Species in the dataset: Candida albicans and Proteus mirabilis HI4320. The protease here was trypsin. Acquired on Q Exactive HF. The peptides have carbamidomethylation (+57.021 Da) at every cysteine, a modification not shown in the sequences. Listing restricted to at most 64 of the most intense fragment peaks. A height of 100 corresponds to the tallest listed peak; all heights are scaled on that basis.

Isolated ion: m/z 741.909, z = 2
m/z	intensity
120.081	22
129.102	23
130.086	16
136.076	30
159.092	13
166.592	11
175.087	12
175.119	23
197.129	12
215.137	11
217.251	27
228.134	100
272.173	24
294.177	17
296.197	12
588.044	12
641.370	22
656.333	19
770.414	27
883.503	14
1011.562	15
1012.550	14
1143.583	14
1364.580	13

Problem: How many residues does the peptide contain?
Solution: It contains 13 residues.

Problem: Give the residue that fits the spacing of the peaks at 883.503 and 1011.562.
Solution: The gap comes to 128.059. The residue that fits is glutamine (Q), residue mass 128.059.

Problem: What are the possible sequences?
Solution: LNIMQLEGAQLPR
ID confidence: 0.99

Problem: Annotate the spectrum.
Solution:
228.134  b2
770.414  y7
272.173  y2
175.119  y1
641.370  y6
1011.562  y9
883.503  y8

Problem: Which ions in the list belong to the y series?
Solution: y1, y2, y6, y7, y8 and y9.